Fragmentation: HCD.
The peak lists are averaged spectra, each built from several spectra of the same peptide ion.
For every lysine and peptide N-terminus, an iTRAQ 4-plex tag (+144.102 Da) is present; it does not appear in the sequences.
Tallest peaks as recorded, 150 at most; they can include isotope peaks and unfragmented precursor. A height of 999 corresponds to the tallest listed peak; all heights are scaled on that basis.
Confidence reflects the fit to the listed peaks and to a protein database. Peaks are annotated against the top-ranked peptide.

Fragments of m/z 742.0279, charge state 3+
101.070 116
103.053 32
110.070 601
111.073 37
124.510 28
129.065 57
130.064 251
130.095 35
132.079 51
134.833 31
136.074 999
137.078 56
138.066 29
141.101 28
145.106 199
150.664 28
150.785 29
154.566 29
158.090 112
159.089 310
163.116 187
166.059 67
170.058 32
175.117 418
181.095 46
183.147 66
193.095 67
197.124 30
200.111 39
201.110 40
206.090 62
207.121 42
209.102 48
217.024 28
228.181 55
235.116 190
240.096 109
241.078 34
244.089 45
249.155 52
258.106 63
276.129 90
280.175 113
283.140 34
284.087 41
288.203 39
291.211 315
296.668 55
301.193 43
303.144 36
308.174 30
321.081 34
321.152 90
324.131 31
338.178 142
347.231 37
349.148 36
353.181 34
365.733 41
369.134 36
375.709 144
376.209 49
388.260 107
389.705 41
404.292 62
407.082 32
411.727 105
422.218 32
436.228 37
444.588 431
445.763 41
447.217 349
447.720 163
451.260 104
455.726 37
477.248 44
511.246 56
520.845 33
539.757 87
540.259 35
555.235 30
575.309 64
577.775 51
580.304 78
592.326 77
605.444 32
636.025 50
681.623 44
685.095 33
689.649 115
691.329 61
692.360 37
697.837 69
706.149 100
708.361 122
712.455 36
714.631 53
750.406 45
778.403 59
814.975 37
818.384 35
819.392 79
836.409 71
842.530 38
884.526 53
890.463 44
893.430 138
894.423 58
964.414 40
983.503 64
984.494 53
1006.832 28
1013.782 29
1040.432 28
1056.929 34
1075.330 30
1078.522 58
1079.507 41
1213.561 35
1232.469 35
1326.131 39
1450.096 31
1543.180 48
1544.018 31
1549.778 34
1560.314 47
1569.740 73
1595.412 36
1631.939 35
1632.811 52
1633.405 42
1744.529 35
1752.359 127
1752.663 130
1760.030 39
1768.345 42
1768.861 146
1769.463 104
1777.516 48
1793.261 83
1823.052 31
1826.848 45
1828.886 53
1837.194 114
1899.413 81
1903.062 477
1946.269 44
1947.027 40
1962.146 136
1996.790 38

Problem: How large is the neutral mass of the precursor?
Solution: M = (m/z − 1.00728) × 3 = 2223.062 Da.

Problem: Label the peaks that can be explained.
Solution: 175.117 is y1 +R | 338.178 is y2 +Y | 451.260 is y3 +I | 580.304 is y4 +E | 708.361 is y5 +Q | 836.409 is y6 +Q | 592.326 is b3 +RYQ | 296.668 is b3++ | 778.403 is b4 +W | 389.705 is b4++ | 893.430 is b5 +D | 447.217 is b5++ | 511.246 is b6++ +Q | 1078.522 is b7 +G | 539.757 is b7++ | 158.090 is y1-NH3 | 321.152 is y2-NH3 | 691.329 is y5-NH3 | 819.392 is y6-NH3 | 575.309 is b3-NH3 | 750.406 is a4 | 349.148 is QGY internal | 101.070 is Imm-Q | 136.074 is Imm-Y | 159.089 is Imm-W | 145.106 is tag ion | 137.078 is Imm-Y iso1 | 447.720 is b5++ iso1 | 540.259 is b7++ iso1 | 894.423 is b5 iso1 | 1079.507 is b7 iso1

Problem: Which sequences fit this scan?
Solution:
#1 RYQWDQGYFQQEIYR (0.99)